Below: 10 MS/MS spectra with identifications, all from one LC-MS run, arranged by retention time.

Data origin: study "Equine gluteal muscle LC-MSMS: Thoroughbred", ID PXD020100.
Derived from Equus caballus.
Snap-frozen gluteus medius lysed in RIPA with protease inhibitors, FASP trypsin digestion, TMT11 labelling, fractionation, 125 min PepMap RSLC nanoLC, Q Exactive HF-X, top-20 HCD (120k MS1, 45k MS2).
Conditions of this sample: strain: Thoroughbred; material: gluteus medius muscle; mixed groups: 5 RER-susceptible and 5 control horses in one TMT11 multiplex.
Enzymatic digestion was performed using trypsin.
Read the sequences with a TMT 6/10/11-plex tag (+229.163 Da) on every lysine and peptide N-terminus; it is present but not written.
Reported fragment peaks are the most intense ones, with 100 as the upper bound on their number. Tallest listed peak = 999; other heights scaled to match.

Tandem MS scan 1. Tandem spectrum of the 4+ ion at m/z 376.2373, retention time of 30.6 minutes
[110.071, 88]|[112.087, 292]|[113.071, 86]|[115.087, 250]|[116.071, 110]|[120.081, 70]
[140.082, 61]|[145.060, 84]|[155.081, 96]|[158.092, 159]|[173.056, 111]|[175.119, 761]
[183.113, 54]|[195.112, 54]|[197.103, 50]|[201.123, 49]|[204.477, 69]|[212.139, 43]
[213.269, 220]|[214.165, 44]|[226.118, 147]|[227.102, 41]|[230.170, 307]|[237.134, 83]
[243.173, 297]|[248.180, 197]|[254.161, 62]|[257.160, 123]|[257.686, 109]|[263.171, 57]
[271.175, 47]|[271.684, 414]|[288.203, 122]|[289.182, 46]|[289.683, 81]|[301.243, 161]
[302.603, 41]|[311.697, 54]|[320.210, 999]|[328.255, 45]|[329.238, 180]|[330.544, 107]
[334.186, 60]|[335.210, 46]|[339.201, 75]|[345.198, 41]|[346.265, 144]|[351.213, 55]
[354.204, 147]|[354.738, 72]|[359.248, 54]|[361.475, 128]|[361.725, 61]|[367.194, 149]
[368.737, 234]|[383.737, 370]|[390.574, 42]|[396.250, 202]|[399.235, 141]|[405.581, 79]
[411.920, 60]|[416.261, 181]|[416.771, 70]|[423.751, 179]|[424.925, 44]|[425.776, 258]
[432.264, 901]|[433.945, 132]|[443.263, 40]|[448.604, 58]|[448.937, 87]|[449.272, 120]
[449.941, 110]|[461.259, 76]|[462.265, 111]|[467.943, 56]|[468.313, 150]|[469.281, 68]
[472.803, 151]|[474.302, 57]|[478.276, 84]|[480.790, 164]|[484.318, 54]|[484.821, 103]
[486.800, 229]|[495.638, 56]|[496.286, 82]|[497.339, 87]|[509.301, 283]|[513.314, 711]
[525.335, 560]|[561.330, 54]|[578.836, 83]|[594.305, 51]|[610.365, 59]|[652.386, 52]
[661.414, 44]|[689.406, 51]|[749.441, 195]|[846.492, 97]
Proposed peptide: VRGPPPRPQLR
Estimated confidence: 99%
Explained intensity: 64%
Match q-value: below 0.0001
What each peak is:
immonium R-NH3 112.09
int GP 155.08
y1-NH3 158.09
y1 175.12
int PP 195.11
int PQ 226.12
cleaved tag 230.17
b2(2+) 243.17
int PR 254.16
y4(2+) 257.16
b3-NH3(2+) 263.17
y2-NH3 271.18
b3(2+) 271.68
y2 288.20
a1 301.24
b4-NH3(2+) 311.70
b4(2+) 320.21
b1 329.24
b7(3+) 330.54
y5(2+) 335.21
int PQL 339.20
int PPR 351.21
b5(2+) 368.74
y6(2+) 383.74
y3-NH3 399.24
b9(3+) 405.58
y3 416.26
y7-NH3(2+) 423.75
y7(2+) 432.26
b2-NH3 468.31
y8(2+) 480.79
b7-NH3(2+) 486.80
y4-NH3 496.29
y9(2+) 509.30
y4 513.31
b3-NH3 525.34
y10-NH3(2+) 578.84
y5-NH3 652.39
int PPRPQL 689.41
y6-NH3 749.44
y7-NH3 846.49

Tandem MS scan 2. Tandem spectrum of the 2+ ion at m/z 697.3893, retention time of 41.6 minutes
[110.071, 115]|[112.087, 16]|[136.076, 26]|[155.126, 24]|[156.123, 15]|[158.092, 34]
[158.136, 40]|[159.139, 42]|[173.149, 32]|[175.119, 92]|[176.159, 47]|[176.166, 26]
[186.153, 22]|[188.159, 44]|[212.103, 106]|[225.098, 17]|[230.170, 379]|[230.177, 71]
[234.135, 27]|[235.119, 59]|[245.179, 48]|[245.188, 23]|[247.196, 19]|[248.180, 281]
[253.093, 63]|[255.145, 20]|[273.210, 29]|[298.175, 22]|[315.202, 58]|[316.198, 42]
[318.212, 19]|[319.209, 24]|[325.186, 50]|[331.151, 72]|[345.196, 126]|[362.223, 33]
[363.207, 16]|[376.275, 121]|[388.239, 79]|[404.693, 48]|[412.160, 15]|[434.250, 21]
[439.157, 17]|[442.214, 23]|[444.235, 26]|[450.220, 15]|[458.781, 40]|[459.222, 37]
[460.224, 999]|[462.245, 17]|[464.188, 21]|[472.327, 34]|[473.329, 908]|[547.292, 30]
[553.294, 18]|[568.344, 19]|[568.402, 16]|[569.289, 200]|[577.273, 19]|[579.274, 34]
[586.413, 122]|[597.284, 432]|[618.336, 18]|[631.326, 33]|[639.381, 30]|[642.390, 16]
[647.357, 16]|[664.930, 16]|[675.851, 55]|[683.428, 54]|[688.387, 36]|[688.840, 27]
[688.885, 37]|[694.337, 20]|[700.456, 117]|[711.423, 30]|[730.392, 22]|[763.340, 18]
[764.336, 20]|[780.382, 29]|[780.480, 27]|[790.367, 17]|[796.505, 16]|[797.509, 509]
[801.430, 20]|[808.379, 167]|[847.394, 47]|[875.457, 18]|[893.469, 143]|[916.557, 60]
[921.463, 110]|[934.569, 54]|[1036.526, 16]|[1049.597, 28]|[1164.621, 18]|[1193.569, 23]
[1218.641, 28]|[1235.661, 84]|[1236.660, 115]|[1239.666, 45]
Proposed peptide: DDHPNLPK
Estimated confidence: 99%
Explained intensity: 68%
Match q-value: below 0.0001
What each peak is:
immonium H 110.07
int PN 212.10
int DH-CO 225.10
cleaved tag 230.17
int HP 235.12
int DH 253.09
int PNL 325.19
b1 345.20
y1 376.28
b5(2+) 404.69
b2-H2O 442.21
b2 460.22
int HPNL 462.25
int DHPN 464.19
y2 473.33
y3-H2O 568.40
a3 569.29
b3-H2O 579.27
y3 586.41
b3 597.28
y4-NH3 683.43
precursor-H2O(2+) 688.39
precursor-NH3(2+) 688.89
b4 694.34
y4 700.46
a5 780.38
y5-NH3 780.48
b5-H2O 790.37
y5 797.51
b5 808.38
a6 893.47
b6 921.46
y6 934.57
y7 1049.60

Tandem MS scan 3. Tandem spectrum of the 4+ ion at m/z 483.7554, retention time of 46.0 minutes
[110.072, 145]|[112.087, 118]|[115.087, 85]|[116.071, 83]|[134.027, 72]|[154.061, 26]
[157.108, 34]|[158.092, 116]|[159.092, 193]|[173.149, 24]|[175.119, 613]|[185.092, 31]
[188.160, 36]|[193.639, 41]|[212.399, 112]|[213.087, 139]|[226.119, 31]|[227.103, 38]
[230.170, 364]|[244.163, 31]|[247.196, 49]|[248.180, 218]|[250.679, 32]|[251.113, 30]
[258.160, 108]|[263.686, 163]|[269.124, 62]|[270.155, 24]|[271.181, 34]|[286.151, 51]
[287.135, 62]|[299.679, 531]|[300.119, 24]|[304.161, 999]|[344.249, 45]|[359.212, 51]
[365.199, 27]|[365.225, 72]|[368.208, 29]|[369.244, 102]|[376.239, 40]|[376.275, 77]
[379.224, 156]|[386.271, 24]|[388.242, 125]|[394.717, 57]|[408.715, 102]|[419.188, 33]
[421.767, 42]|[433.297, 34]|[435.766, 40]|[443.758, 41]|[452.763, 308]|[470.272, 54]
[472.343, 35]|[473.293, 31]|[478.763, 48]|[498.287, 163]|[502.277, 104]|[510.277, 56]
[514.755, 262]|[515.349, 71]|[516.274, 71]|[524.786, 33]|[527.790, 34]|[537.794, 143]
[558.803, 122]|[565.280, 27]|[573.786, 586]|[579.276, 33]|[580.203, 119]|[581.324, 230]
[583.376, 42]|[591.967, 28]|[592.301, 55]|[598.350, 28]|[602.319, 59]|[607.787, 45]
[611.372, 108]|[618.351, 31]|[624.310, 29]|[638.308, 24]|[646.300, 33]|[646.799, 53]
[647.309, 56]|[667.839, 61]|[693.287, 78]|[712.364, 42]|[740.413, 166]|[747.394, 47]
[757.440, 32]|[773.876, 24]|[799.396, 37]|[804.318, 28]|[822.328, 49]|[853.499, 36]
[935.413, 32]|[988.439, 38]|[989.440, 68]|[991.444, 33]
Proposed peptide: RPDMSPDEGWKR
Estimated confidence: 99%
Explained intensity: 38%
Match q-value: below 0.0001
What each peak is:
immonium R-NH3 112.09
y1-H2O 157.11
y1-NH3 158.09
immonium W 159.09
y1 175.12
b1(2+) 193.64
cleaved tag 230.17
b3(2+) 299.68
int SPD 300.12
b4(2+) 365.20
b1 386.27
y4(2+) 388.24
b5(2+) 408.72
y5-H2O(2+) 443.76
y5(2+) 452.76
y6(2+) 510.28
b7(2+) 514.76
y2-NH3 515.35
y7(2+) 558.80
b8(2+) 579.28
b3-NH3 581.32
b3 598.35
y8(2+) 602.32
b9(2+) 607.79
y9(2+) 667.84
b4-NH3 712.36
y11(2+) 773.88
b5-NH3 799.40

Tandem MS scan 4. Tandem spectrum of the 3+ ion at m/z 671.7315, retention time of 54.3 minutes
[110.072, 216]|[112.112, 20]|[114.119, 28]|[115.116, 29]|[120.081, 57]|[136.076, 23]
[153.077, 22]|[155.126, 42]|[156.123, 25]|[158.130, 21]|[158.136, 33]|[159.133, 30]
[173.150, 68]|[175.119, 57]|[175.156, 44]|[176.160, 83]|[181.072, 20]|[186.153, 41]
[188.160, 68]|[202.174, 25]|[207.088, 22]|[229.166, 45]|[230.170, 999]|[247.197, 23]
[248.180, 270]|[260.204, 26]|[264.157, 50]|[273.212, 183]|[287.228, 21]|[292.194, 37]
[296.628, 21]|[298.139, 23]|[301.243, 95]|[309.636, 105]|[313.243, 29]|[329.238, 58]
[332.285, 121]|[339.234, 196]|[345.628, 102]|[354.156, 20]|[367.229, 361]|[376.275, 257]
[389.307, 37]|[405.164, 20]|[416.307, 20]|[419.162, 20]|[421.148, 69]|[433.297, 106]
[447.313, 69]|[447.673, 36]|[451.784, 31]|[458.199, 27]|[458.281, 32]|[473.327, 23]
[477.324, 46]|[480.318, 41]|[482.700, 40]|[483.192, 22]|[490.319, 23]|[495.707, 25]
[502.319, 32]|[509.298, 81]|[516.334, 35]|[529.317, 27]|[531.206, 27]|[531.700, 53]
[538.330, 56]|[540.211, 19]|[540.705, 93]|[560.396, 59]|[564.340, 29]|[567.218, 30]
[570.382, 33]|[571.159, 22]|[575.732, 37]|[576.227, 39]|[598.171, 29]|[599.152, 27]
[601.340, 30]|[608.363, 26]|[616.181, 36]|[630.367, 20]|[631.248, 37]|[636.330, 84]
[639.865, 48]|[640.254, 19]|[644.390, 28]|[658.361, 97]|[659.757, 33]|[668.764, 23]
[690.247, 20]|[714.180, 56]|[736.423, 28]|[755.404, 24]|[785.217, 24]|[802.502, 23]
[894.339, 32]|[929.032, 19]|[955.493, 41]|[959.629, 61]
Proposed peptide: VEAEPAEVPEKK
Estimated confidence: 90%
Explained intensity: 28%
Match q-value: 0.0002
What each peak is:
cleaved tag 230.17
a1 301.24
b1 329.24
y1 376.28
b2 458.28
y4(2+) 480.32
b3 529.32
a4 630.37
b4 658.36
b7 955.49
y4 959.63

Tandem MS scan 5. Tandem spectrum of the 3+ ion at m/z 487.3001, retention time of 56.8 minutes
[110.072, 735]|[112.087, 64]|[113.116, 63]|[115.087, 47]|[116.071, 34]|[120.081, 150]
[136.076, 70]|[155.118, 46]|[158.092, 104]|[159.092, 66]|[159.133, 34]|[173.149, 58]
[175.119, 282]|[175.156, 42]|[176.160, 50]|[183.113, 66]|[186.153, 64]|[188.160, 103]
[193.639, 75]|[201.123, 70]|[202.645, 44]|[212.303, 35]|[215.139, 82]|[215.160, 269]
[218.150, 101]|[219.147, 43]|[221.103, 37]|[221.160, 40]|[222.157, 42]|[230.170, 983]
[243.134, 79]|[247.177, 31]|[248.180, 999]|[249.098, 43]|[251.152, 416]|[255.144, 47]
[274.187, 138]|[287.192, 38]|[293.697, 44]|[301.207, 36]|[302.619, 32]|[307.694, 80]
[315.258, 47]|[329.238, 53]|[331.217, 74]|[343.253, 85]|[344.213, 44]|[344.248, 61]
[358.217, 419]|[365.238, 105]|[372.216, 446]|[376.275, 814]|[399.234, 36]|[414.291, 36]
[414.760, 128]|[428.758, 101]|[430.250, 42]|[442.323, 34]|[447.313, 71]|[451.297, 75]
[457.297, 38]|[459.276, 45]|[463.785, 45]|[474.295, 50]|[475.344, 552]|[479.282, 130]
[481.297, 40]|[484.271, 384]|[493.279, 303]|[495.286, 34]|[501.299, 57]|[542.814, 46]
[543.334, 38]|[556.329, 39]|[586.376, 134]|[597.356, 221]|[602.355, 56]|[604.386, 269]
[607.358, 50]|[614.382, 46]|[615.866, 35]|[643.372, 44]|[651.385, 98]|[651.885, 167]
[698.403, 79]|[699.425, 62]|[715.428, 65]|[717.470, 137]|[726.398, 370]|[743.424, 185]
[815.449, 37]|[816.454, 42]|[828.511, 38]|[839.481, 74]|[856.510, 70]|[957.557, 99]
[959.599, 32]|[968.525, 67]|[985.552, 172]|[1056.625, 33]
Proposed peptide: RDLELEVK
Estimated confidence: 99%
Explained intensity: 50%
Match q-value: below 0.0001
What each peak is:
immonium R-NH3 112.09
b1(2+) 193.64
int LE-CO 215.14
cleaved tag 230.17
int LE 243.13
b2(2+) 251.15
b3(2+) 307.69
b4(2+) 372.22
y1 376.28
b5(2+) 428.76
y2 475.34
precursor-H2O(3+) 481.30
b2-NH3 484.27
b6(2+) 493.28
b2 501.30
b7(2+) 542.81
y3-H2O 586.38
b3-NH3 597.36
y3 604.39
b3 614.38
a4 715.43
y4 717.47
b4-NH3 726.40
b4 743.42
a5 828.51
b5-NH3 839.48
b5 856.51
a6 957.56
y6 959.60
b6-NH3 968.53
b6 985.55

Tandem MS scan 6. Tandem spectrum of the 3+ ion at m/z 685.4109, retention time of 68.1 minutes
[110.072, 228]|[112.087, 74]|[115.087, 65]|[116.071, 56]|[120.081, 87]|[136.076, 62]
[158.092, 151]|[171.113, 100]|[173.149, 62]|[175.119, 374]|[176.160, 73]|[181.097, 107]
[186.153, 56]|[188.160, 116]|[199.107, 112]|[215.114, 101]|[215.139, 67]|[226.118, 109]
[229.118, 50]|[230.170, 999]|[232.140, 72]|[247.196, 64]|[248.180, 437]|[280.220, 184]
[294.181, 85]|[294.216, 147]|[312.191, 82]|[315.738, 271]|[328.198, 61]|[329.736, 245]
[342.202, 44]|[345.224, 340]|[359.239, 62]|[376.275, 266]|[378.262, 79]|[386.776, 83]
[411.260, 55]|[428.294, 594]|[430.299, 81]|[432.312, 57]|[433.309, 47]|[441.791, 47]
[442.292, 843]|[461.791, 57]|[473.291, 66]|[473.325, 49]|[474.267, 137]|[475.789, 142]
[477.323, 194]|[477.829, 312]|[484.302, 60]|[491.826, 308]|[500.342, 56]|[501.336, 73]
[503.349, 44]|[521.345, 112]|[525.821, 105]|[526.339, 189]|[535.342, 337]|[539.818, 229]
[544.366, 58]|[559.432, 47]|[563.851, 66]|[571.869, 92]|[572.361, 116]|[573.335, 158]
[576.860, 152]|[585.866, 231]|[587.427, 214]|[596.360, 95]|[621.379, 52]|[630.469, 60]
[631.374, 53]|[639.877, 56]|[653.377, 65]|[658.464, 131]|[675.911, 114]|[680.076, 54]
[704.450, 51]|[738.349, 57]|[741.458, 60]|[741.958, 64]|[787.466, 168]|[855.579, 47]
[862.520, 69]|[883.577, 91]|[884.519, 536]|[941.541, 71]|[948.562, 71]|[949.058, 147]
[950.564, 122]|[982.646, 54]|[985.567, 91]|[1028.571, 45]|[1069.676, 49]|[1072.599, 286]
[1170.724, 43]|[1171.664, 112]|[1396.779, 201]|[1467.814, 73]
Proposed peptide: KAPQVSTPTLVEIGR
Estimated confidence: 99%
Explained intensity: 59%
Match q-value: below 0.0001
What each peak is:
immonium R-NH3 112.09
y1-NH3 158.09
int IG 171.11
y1 175.12
int TP-H2O 181.10
int TP 199.11
y2-NH3 215.11
int TL 215.14
int PQ 226.12
int VE 229.12
cleaved tag 230.17
y2 232.14
int PTL-H2O 294.18
b1(2+) 294.22
int PTL 312.19
y3-NH3 328.20
b2(2+) 329.74
int LVE 342.20
y3 345.22
b3(2+) 378.26
int PTLV 411.26
b4(2+) 442.29
y4 474.27
b5(2+) 491.83
b6-H2O(2+) 526.34
b6(2+) 535.34
a1 559.43
y5 573.34
b7-H2O(2+) 576.86
b7(2+) 585.87
b1 587.43
a2 630.47
b2 658.46
b9-H2O(2+) 675.91
b10(2+) 741.46
b10(2+) 13C 741.96
y7 787.47
a4 855.58
b4 883.58
y8 884.52
b5 982.65
y9 985.57
b6 1069.68
y10 1072.60
b7 1170.72
y11 1171.66
y13 1396.78
y14 1467.81

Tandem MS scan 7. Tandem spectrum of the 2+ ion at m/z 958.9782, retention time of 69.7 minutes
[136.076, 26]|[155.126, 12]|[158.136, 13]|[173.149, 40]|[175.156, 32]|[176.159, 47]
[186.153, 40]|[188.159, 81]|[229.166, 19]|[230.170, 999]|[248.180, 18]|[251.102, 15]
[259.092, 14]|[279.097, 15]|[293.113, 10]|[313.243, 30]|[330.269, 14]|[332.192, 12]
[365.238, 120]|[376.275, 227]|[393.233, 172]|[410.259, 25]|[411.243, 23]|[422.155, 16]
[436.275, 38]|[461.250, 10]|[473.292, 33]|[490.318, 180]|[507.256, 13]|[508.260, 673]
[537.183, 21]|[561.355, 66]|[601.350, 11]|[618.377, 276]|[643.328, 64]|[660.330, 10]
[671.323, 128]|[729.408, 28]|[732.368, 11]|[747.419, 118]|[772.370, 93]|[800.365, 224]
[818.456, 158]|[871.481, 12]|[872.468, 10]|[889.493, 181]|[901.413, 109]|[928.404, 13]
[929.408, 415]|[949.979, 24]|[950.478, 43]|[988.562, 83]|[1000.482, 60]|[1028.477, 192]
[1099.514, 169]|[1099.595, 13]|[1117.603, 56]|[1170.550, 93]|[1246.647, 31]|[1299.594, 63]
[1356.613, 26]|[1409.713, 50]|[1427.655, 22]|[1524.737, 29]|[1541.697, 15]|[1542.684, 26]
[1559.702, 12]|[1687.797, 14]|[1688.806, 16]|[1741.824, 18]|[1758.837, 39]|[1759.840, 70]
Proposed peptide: YDYEEVAAEGANK
Estimated confidence: 99%
Explained intensity: 89%
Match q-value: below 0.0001
What each peak is:
immonium Y 136.08
cleaved tag 230.17
int DY-CO 251.10
int EE 259.09
int DY 279.10
int YE 293.11
a1 365.24
y1 376.28
b1 393.23
int YEE 422.16
y2-NH3 473.29
y2 490.32
b2 508.26
int DYEE 537.18
y3 561.36
y4-NH3 601.35
y4 618.38
a3 643.33
b3 671.32
y5-H2O 729.41
y5 747.42
a4 772.37
b4 800.37
y6 818.46
y7-H2O 871.48
y7-NH3 872.47
y7 889.49
a5 901.41
b5 929.41
precursor-H2O(2+) 949.98
precursor-NH3(2+) 950.48
y8 988.56
a6 1000.48
b6 1028.48
b7 1099.51
y9-H2O 1099.60
y9 1117.60
b8 1170.55
y10 1246.65
b9 1299.59
b10 1356.61
y11 1409.71
b11 1427.66
y12 1524.74
b12 1541.70

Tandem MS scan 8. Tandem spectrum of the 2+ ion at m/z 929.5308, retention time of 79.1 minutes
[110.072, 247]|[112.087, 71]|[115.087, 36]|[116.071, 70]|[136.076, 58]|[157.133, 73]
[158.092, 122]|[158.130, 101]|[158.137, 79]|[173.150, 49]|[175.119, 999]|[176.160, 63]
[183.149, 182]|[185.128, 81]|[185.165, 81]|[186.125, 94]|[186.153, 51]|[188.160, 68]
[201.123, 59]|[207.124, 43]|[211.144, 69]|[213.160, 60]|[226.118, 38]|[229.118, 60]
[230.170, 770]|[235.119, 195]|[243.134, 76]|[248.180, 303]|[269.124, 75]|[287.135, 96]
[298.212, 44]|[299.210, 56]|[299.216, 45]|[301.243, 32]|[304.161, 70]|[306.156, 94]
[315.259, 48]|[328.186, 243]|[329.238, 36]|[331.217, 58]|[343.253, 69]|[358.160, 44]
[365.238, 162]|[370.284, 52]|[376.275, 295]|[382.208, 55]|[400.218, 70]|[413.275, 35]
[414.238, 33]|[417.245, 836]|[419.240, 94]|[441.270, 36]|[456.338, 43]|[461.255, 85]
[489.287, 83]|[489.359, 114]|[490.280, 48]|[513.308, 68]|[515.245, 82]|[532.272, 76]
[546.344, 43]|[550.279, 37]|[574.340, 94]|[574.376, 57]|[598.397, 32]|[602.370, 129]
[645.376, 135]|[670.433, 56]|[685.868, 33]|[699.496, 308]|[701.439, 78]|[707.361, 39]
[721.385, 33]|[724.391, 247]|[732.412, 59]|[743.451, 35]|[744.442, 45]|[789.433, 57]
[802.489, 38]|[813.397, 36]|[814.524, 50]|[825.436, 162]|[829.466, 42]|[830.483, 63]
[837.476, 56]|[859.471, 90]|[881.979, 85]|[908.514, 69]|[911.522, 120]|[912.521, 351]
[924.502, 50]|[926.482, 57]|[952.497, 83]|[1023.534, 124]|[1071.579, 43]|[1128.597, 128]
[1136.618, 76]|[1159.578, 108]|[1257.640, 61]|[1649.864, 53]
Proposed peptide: SGSLAVDNADPILK
Estimated confidence: 90%
Explained intensity: 20%
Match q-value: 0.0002
What each peak is:
cleaved tag 230.17
y1 376.28
b3 461.26
y2 489.36
a4 546.34
b4 574.34
b5 645.38
y4 699.50
b6 744.44
y5 814.52
b7 859.47
b10 1159.58

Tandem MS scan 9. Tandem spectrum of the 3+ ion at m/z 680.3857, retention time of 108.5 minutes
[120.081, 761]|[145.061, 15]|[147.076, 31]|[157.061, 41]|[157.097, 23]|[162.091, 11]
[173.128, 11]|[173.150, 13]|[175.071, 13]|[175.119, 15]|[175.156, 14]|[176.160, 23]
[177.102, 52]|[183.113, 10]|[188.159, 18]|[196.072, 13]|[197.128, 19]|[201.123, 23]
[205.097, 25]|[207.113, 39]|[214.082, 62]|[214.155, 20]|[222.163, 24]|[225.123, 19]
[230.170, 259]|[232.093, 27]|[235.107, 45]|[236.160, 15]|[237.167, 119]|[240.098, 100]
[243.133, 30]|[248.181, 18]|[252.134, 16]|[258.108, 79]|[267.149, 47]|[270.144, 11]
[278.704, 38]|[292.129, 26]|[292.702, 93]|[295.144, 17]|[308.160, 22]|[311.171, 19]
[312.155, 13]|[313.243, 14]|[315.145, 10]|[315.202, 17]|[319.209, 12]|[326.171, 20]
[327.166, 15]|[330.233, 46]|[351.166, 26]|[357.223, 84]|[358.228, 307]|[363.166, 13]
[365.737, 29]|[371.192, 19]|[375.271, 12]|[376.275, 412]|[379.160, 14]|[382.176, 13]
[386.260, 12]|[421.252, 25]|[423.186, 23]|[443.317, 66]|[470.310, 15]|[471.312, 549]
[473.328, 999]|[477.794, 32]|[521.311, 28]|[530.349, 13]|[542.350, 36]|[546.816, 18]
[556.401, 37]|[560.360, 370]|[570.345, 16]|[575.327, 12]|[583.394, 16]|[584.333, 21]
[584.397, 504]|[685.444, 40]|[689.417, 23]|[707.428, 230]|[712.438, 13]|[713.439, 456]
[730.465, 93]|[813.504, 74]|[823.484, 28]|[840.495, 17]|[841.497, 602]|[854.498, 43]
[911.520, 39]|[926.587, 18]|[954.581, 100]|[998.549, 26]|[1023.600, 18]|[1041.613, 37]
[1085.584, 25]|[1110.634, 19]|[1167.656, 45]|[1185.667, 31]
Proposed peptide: QIIEQLSSGFFSPK
Estimated confidence: 99%
Explained intensity: 87%
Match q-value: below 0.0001
What each peak is:
immonium F 120.08
int SG 145.06
int SS-CO 147.08
int SS-H2O 157.06
int LS-CO 173.13
int SS 175.07
int GF-CO 177.10
int LS-H2O 183.11
int LS 201.12
int GF 205.10
int FS-CO 207.11
int SSG-H2O 214.08
int IE-H2O 225.12
cleaved tag 230.17
int SSG 232.09
int FS 235.11
y2(2+) 237.17
int EQ-H2O 240.10
int IE 243.13
int EQ 258.11
int FF-CO 267.15
int SGF 292.13
int FF 295.14
a1 330.23
b1 358.23
int IEQ 371.19
y1 376.28
int SSGF 379.16
int FFS 382.18
a2 443.32
b2 471.31
y2 473.33
y3-H2O 542.35
a3 556.40
y3 560.36
b3 584.40
a4 685.44
y4-H2O 689.42
y4 707.43
b4 713.44
a5 813.50
b5-H2O 823.48
b5 841.50
y5 854.50
y6 911.52
a6 926.59
b6 954.58
y7 998.55
b7-H2O 1023.60
b7 1041.61
y8 1085.58
b8-H2O 1110.63
b9-H2O 1167.66
b9 1185.67

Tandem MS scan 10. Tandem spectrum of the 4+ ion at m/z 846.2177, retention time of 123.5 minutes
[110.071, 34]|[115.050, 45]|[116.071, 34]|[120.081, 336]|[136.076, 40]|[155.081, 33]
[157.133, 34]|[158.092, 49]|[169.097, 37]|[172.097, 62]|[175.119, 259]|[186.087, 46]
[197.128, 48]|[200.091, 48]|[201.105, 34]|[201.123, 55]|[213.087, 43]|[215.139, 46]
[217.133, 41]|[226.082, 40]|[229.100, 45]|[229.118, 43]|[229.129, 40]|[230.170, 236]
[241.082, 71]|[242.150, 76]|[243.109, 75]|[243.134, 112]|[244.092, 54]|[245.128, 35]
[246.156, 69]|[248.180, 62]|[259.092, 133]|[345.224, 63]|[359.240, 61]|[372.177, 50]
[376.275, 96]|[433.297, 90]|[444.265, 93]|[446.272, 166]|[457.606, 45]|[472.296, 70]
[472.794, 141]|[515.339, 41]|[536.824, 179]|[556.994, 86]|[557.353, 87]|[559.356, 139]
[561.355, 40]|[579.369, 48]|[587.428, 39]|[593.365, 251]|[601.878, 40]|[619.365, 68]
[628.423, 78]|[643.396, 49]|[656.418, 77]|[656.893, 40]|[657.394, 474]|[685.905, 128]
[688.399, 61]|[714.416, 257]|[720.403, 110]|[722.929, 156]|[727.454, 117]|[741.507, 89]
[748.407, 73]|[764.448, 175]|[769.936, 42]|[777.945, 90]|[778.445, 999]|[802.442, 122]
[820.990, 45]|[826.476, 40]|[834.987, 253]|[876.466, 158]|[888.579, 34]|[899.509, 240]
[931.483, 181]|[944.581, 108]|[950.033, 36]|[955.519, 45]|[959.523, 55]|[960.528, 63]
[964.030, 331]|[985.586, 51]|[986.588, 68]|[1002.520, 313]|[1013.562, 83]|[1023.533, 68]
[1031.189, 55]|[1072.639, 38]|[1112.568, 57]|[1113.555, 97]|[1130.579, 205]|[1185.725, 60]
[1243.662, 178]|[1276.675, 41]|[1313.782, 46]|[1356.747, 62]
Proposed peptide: KLEDQLQGGQIEEVILQAENELSLAR
Estimated confidence: 99%
Explained intensity: 66%
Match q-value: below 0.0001
What each peak is:
int GG 115.05
y1-NH3 158.09
y1 175.12
int QG 186.09
int LS 201.12
int LE-CO 215.14
int EV 229.12
y2-NH3 229.13
cleaved tag 230.17
int EE-H2O 241.08
int QL 242.15
int QGG 243.11
int LE 243.13
int DQ 244.09
y2 246.16
int EE 259.09
y3 359.24
int IEE 372.18
y4 446.27
b4(2+) 472.79
b5(2+) 536.82
y5 559.36
b1 587.43
b6(2+) 593.37
b7(2+) 657.39
b8(2+) 685.91
y6 688.40
b9(2+) 714.42
b10-NH3(2+) 769.94
b10(2+) 778.45
y7 802.44
b11-NH3(2+) 826.48
b11(2+) 834.99
b12(2+) 899.51
y8 931.48
b4 944.58
b13-NH3(2+) 955.52
b13(2+) 964.03
y9 1002.52
b14(2+) 1013.56
b5 1072.64
y10-H2O 1112.57
y10-NH3 1113.56
y10 1130.58
b6 1185.73
y11 1243.66
b7 1313.78
y12 1356.75
Apparently also in the isolation window: VIDSVTDLEFTVPDLVQGK (3+), giving y1 376.28, y2 433.30, b3 557.35, y3 561.36, b7 959.52, y7 985.59